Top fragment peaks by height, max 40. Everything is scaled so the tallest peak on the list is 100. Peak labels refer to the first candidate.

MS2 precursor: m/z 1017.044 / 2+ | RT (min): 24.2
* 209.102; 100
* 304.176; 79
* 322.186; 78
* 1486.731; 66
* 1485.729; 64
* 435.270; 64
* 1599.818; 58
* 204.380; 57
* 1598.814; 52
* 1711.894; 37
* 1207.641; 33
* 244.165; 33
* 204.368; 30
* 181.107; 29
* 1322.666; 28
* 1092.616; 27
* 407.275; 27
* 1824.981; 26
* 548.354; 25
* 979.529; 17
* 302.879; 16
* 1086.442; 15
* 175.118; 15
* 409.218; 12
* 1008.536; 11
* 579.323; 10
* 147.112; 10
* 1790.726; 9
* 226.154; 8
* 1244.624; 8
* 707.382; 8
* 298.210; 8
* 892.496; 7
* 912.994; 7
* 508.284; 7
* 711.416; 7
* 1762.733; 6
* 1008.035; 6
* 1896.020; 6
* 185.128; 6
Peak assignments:
- 175.118: y(1)
- 409.218: y(3)
- 508.284: y(4)
- 579.323: y(5)
- 707.382: y(6)
- 892.496: y(7)
- 979.529: y(8)
- 1092.616: y(9)
- 1207.641: y(10)
- 1322.666: y(11)
- 1485.729: y(12)
- 1598.814: y(13)
- 1711.894: y(14)
- 1824.981: y(15)
- 912.994: y(15)²⁺
- 1896.020: y(16)
- 209.102: b(2)
- 322.186: b(3)
- 435.270: b(4)
- 548.354: b(5)
- 711.416: b(6)
- 304.176: b(3)-H2O
- 181.107: a(2)
- 407.275: a(4)
- 1008.035: p-H2O²⁺
- 1008.536: p-NH3²⁺
- 185.128: int AL
- 298.210: int ALI
- 1486.731: y(12) M+1
- 1599.818: y(13) M+1
Putative peptide: HALIIYDDLSK[Carbamidomethyl]QAVAYR
P(correct): 0.90
Chemical formula: C92H145N25O27
Monoisotopic mass: 2032.0742 Da
Share of listed intensity explained: 83%
Backbone bonds with an ion: 15 of 16
Precursor neutral mass: 2032.073 Da
Order not shown by the fragments: A15-Y16

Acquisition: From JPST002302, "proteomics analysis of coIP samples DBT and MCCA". The biological material was derived from Mus musculus. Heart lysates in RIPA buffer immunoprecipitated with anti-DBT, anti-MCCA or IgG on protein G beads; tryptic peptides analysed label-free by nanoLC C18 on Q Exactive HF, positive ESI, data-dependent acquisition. Conditions of this sample: genotype: wild type; treatment: anti-DBT antibody pull-down. Digestion of the proteins employed trypsin. Spectra were acquired by HCD fragmentation.